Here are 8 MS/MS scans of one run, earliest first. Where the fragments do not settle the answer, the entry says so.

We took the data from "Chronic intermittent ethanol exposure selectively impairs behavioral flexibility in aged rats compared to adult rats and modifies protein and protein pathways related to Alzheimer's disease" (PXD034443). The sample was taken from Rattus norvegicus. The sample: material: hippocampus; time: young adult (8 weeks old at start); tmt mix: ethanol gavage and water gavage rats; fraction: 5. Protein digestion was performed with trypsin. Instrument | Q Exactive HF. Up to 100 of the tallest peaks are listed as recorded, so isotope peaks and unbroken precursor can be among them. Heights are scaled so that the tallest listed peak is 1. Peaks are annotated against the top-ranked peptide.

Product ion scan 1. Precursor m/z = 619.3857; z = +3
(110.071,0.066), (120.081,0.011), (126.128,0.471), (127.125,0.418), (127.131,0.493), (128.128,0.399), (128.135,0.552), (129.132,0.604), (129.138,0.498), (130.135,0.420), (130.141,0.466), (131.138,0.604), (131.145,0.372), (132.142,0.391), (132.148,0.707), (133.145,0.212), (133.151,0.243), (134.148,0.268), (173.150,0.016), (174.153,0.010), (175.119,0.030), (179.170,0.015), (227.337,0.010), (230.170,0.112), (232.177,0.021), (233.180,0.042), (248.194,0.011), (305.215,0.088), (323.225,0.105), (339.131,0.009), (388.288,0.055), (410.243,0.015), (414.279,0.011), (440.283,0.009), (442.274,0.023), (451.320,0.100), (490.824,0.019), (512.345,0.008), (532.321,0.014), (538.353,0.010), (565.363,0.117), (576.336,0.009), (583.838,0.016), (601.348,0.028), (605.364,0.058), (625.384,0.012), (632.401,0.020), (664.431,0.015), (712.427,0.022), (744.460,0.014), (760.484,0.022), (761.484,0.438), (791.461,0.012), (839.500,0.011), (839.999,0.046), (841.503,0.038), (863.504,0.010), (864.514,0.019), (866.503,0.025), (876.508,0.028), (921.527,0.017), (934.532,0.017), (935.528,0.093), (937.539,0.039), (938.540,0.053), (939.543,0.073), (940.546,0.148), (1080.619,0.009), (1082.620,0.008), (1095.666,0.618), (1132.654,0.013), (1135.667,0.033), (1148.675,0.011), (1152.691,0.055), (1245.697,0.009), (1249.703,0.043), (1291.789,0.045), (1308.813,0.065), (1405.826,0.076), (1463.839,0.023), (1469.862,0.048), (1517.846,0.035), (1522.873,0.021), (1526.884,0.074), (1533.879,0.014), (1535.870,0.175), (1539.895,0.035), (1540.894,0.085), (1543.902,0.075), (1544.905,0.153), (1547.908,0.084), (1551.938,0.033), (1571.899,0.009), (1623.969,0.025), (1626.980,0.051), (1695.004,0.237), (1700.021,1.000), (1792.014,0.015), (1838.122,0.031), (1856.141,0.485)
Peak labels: y1 451.32; y2 565.36; y3 664.43; y4 761.48; y5 876.51; y6 1308.81; y7++ 712.43; b3++ 490.82; b4 1095.67; b6 1291.79; b7 1405.83; y4-NH3 744.46; prec 1856.14; tag ion 305.22; reporter ion 126.13; reporter ion 127.13; reporter ion 127.13; reporter ion 128.13; reporter ion 128.14; reporter ion 129.13; reporter ion 129.14; reporter ion 130.14; reporter ion 130.14; reporter ion 131.14; reporter ion 131.15; reporter ion 132.14; reporter ion 132.15; reporter ion 133.15; reporter ion 133.15; reporter ion 134.15
Call: [TMTpro]-KDK[TMTpro]DPVNK[TMTpro]
Confidence: 50%
Runners-up: K[TMTpro]DK[TMTpro]DPVNK[TMTpro] [45%]
Positional isomers that this scan does not fully resolve.

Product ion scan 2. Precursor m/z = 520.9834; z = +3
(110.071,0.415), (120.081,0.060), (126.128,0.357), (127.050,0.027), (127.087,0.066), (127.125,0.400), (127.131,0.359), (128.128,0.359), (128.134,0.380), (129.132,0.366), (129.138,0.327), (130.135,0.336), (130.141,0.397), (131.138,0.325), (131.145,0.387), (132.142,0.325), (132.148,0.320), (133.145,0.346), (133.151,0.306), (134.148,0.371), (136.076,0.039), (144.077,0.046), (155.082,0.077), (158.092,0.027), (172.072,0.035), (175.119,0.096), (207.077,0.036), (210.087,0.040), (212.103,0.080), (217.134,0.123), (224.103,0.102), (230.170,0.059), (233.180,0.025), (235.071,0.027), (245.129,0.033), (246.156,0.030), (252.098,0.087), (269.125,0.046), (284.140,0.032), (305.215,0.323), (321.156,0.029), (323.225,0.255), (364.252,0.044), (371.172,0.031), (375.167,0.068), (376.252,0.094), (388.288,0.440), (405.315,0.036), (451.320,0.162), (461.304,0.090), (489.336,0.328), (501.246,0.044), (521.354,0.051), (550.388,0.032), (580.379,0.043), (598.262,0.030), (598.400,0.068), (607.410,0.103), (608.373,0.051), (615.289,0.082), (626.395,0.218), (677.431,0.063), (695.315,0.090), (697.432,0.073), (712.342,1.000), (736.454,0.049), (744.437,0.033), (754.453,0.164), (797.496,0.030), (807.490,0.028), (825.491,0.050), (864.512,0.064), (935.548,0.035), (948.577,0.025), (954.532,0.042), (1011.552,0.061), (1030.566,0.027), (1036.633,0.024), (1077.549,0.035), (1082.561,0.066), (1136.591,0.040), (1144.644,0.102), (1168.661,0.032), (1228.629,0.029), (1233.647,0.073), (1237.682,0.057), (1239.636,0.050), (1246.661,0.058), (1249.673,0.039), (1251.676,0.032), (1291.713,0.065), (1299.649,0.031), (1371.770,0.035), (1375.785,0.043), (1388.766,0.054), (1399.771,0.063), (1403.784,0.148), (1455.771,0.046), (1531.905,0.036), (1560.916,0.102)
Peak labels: y1 451.32; y2 550.39; y3 607.41; y4 736.45; y5 807.49; y6 864.51; y7 935.55; b1 376.25; b2 489.34; b3 626.40; b4 697.43; b5 754.45; b6 825.49; b7 954.53; b8 1011.55; y9-NH3 1168.66; a3 598.40; a6 797.50; imm H 110.07; tag ion 305.22; reporter ion 126.13; reporter ion 127.13; reporter ion 127.13; reporter ion 128.13; reporter ion 128.13; reporter ion 129.13; reporter ion 129.14; reporter ion 130.14; reporter ion 130.14; reporter ion 131.14; reporter ion 131.15; reporter ion 132.14; reporter ion 132.15; reporter ion 133.15; reporter ion 133.15; reporter ion 134.15
Call: [TMTpro]-ALHAGAEGVK[TMTpro]
Confidence: 99%

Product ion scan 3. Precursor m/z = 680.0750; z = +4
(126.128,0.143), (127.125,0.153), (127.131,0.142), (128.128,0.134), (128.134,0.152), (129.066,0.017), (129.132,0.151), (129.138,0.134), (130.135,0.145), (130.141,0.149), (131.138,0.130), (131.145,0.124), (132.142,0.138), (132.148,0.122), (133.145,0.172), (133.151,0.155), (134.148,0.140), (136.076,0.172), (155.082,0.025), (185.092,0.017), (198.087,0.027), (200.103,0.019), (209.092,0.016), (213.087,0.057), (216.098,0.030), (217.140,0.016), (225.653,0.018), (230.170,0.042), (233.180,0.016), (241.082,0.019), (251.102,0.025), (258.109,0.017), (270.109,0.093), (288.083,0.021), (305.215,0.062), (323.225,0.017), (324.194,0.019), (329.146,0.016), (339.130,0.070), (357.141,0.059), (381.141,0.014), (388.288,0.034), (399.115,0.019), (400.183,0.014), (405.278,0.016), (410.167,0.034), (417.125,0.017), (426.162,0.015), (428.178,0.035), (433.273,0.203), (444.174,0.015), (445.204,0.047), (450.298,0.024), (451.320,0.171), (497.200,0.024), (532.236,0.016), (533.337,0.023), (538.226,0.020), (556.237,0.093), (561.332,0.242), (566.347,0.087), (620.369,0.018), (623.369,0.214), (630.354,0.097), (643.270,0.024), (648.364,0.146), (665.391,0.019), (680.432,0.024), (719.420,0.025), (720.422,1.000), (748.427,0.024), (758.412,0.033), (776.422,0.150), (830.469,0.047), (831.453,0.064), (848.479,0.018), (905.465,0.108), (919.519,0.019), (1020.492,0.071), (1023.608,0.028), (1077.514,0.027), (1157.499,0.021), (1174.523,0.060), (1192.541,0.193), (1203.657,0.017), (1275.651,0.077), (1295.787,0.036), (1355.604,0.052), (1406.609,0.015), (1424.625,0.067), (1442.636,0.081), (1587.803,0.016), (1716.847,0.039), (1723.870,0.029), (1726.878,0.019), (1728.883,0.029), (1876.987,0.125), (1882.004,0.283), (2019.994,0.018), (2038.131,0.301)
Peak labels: y1 451.32; y2 566.35; y3 623.37; y4 720.42; y5 848.48; y6 919.52; y10 1275.65; b1 433.27; b2 561.33; b3 648.36; b4 776.42; b5 905.47; b6 1020.49; b7 1077.51; b8 1192.54; b9 1355.60; b10 1442.64; y5-H2O 830.47; y5-NH3 831.45; b3-H2O 630.35; b4-H2O 758.41; b8-H2O 1174.52; b10-H2O 1424.63; a1 405.28; a2 533.34; a3 620.37; a4 748.43; PG internal 155.08; SP internal 185.09; QS-H2O internal 198.09; AQ internal 200.10; PN[Deamidated] internal 213.09; QS internal 216.10; YS internal 251.10; QE internal 258.11; PN[Deamidated]G internal 270.11; DGD internal 288.08; SPN[Deamidated]G internal 357.14; EDGD internal 417.13; PN[Deamidated]GSA internal 428.18; PN[Deamidated]GSAQ internal 556.24; imm Y 136.08; tag ion 305.22; reporter ion 126.13; reporter ion 127.13; reporter ion 127.13; reporter ion 128.13; reporter ion 128.13; reporter ion 129.13; reporter ion 129.14; reporter ion 130.14; reporter ion 130.14; reporter ion 131.14; reporter ion 131.15; reporter ion 132.14; reporter ion 132.15; reporter ion 133.15; reporter ion 133.15; reporter ion 134.15
Call: [TMTpro]-QQSQEDGDYSPN[Deamidated]GSAQPGDK[TMTpro]
Confidence: 90%

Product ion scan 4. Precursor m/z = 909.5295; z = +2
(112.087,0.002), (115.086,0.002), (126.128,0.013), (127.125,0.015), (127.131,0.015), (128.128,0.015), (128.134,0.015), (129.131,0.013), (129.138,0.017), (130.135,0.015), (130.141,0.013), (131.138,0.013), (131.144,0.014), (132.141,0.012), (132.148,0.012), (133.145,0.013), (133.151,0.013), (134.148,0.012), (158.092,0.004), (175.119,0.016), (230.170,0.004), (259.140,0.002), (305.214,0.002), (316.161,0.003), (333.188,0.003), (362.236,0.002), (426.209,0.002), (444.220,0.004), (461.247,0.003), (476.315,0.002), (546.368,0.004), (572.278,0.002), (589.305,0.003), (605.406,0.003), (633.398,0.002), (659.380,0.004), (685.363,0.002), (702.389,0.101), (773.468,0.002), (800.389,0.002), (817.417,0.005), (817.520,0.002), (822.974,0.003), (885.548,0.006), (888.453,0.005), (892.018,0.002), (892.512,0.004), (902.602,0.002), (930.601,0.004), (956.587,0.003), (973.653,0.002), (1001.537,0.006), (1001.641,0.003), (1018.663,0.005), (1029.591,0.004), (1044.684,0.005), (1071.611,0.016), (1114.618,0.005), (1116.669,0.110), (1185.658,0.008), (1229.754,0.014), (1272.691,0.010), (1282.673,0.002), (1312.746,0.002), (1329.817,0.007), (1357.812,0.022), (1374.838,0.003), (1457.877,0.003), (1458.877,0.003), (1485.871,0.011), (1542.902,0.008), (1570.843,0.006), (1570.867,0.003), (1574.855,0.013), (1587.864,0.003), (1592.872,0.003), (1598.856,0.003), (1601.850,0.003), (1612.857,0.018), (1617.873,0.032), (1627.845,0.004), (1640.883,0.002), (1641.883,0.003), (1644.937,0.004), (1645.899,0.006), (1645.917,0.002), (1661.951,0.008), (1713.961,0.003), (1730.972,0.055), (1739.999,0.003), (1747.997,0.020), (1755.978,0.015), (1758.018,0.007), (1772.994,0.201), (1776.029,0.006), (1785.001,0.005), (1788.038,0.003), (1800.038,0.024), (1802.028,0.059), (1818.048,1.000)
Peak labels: y1 175.12; y3 333.19; y4 461.25; y5 589.31; y6 702.39; y7 817.42; y8 888.45; y9 1001.54; y10 1114.62; y11 1185.66; y12 1272.69; b1 362.24; b2 546.37; b3 633.40; b5 817.52; b6 930.60; b7 1001.64; b8 1116.67; b9 1229.75; b10 1357.81; b11 1485.87; b12 1542.90; y1-NH3 158.09; y2-NH3 259.14; y3-NH3 316.16; y4-NH3 444.22; y5-NH3 572.28; y6-NH3 685.36; y7-NH3 800.39; a3 605.41; a7 973.65; a10 1329.82; a11 1457.88; prec 1818.05; imm R-NH3 112.09; tag ion 305.21; reporter ion 126.13; reporter ion 127.13; reporter ion 127.13; reporter ion 128.13; reporter ion 128.13; reporter ion 129.13; reporter ion 129.14; reporter ion 130.14; reporter ion 130.14; reporter ion 131.14; reporter ion 131.14; reporter ion 132.14; reporter ion 132.15; reporter ion 133.15; reporter ion 133.15; reporter ion 134.15; a11 13C 1458.88
Call: [TMTpro]-GR[Dimethyl]SALLADIQQGTR
Confidence: 35%

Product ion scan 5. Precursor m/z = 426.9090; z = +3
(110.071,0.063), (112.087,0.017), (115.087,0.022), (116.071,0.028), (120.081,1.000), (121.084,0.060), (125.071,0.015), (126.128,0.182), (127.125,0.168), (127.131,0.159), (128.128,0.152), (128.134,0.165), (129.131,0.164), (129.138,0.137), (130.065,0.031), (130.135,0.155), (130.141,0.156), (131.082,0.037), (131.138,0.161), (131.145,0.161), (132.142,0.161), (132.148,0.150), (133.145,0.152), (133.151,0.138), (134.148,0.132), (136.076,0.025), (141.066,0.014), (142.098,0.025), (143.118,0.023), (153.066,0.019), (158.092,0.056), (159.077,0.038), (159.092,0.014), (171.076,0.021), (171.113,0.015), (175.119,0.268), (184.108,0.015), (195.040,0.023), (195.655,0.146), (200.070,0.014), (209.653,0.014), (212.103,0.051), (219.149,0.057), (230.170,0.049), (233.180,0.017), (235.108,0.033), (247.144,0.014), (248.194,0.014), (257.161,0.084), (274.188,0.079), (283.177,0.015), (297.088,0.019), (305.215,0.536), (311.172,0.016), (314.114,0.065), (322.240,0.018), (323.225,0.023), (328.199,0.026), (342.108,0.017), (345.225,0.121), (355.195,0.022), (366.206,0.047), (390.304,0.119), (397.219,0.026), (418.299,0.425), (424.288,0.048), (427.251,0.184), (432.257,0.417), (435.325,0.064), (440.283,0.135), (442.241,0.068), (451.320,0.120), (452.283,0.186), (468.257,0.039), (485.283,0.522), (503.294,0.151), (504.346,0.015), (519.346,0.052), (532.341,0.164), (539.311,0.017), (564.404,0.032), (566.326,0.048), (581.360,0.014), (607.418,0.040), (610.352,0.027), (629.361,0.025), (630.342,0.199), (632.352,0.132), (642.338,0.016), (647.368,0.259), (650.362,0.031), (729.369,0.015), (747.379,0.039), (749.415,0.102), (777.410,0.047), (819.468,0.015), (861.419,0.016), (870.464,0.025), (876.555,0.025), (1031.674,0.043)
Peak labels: y1 175.12; y2 274.19; y3 345.23; y5 485.28; y6 632.35; y7 747.38; y8 861.42; b1 418.30; b2 532.34; b3 647.37; y1-NH3 158.09; y2-NH3 257.16; y3-NH3 328.20; y4-NH3 397.22; y5-NH3 468.26; y7-H2O 729.37; b3-H2O 629.36; b3-NH3 630.34; b4-NH3 777.41; a1 390.30; a2 504.35; AS[Dehydrated] internal 141.07; AV-CO internal 143.12; AV internal 171.11; AS[Dehydrated]A internal 212.10; AS[Dehydrated]AV internal 311.17; imm R-NH3 112.09; imm F 120.08; tag ion 305.22; reporter ion 126.13; reporter ion 127.13; reporter ion 127.13; reporter ion 128.13; reporter ion 128.13; reporter ion 129.13; reporter ion 129.14; reporter ion 130.14; reporter ion 130.14; reporter ion 131.14; reporter ion 131.15; reporter ion 132.14; reporter ion 132.15; reporter ion 133.15; reporter ion 133.15; reporter ion 134.15; imm F 13C 121.08
Call: [TMTpro]-LNDFAS[Dehydrated]AVR
Confidence: 75%

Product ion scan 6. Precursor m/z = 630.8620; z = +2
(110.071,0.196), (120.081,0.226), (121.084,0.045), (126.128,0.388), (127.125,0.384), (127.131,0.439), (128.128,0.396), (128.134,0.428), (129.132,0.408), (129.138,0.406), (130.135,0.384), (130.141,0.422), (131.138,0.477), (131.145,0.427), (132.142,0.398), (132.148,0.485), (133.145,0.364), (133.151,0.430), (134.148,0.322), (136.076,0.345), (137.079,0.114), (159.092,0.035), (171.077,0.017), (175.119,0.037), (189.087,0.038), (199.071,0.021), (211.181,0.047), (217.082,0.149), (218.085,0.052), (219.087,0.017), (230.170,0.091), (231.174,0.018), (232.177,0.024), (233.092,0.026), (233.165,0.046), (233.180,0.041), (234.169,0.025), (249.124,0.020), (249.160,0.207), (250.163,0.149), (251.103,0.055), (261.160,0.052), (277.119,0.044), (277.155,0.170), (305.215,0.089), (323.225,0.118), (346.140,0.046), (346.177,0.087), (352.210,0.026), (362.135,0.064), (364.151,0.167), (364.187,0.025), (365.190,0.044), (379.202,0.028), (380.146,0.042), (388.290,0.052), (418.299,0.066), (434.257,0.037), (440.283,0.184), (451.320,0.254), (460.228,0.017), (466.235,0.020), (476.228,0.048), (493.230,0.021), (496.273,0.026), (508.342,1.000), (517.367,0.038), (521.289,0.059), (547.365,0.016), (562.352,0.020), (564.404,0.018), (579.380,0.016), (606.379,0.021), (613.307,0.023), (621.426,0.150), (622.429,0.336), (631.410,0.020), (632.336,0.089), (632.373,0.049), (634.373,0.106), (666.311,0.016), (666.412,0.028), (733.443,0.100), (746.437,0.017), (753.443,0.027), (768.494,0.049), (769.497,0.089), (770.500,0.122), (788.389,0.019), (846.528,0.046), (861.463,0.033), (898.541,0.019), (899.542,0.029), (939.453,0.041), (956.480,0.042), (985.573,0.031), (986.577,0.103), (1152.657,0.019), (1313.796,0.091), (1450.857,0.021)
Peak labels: y1 451.32; y2 508.34; y3 621.43; y4 768.49; b2 277.16; b3 364.19; b4 493.23; b3-H2O 346.18; a2 249.16; SE-CO internal 189.09; SE-H2O internal 199.07; SE internal 217.08; YS-H2O internal 233.09; FL-CO internal 233.17; EF-CO internal 249.12; YS internal 251.10; FL internal 261.16; EF internal 277.12; SEF-H2O internal 346.14; YSE-H2O internal 362.14; SEF internal 364.15; YSE internal 380.15; imm F 120.08; imm Y 136.08; tag ion 305.22; reporter ion 126.13; reporter ion 127.13; reporter ion 127.13; reporter ion 128.13; reporter ion 128.13; reporter ion 129.13; reporter ion 129.14; reporter ion 130.14; reporter ion 130.14; reporter ion 131.14; reporter ion 131.15; reporter ion 132.14; reporter ion 132.15; reporter ion 133.15; reporter ion 133.15; reporter ion 134.15; imm F 13C 121.08; SE internal 13C 218.09; SE internal 13C2 219.09
Call: LYSEFLGK[TMTpro]
Confidence: 70%
Runners-up: IYSEFLGK[TMTpro] [30%]
I/L variants: identical fragment masses.

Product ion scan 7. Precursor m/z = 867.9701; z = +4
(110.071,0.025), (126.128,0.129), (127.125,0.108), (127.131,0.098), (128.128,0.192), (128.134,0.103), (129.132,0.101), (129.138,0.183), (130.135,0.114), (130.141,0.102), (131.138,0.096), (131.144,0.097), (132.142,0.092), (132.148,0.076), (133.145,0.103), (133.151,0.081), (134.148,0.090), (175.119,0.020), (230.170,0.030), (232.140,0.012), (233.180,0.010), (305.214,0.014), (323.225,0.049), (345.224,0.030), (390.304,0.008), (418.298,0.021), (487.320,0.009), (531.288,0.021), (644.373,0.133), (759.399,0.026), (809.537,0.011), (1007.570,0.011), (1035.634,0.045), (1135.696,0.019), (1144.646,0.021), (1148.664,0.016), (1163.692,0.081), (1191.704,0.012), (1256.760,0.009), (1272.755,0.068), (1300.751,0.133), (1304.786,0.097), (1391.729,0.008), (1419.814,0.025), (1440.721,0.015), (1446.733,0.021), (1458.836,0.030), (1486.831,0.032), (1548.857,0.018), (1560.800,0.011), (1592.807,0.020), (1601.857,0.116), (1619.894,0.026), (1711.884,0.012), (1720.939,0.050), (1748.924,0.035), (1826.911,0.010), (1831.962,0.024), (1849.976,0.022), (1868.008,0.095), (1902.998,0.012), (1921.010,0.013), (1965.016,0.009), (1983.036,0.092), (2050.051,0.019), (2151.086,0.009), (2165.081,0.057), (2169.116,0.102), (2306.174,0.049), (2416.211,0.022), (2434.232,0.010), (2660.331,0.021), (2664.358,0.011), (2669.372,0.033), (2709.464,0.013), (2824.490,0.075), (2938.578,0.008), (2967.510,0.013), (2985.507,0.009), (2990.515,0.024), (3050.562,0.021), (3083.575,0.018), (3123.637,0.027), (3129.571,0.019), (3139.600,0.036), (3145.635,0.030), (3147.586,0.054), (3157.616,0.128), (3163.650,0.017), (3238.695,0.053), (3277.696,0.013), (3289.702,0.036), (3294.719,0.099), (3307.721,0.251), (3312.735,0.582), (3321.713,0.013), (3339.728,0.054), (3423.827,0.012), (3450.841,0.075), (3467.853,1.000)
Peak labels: nothing assigned
Call: no peptide assigned

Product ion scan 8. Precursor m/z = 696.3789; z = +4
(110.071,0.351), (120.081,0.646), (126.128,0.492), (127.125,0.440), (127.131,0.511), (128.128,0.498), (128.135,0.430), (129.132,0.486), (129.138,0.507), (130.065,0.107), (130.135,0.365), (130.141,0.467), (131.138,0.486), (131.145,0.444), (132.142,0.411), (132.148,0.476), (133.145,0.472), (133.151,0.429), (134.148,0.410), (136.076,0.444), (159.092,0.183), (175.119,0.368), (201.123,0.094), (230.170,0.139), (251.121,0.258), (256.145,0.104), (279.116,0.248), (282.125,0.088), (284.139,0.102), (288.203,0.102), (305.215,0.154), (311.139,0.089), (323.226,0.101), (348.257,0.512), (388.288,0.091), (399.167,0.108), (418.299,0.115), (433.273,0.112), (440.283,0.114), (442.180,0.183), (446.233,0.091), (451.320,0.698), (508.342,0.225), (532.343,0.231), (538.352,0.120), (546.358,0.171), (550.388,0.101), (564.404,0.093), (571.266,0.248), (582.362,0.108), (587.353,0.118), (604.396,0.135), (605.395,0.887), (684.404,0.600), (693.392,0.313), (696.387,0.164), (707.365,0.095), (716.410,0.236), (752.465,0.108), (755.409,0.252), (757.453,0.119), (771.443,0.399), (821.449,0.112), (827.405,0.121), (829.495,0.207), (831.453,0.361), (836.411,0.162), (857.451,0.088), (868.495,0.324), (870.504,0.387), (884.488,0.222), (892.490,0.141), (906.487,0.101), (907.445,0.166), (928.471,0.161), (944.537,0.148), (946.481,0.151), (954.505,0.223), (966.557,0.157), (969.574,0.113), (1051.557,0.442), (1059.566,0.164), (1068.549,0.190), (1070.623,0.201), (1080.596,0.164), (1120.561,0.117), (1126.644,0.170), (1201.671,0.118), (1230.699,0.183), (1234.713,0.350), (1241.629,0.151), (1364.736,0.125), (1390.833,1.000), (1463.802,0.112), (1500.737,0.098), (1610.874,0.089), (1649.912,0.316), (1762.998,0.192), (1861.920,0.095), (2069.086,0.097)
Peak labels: y1 451.32; y2 550.39; b1 433.27; b2 546.36; b3 693.39; b4 821.45; b5 892.49; b16++ 1051.56; b4-CH4SO 757.45; imm H 110.07; tag ion 305.22; reporter ion 126.13; reporter ion 127.13; reporter ion 127.13; reporter ion 128.13; reporter ion 128.14; reporter ion 129.13; reporter ion 129.14; reporter ion 130.14; reporter ion 130.14; reporter ion 131.14; reporter ion 131.15; reporter ion 132.14; reporter ion 132.15; reporter ion 133.15; reporter ion 133.15; reporter ion 134.15
Call: [TMTpro]-QIM[Oxidation]QAVTLILEGEHSMEVK[TMTpro] isolated at M+2
Confidence: 35%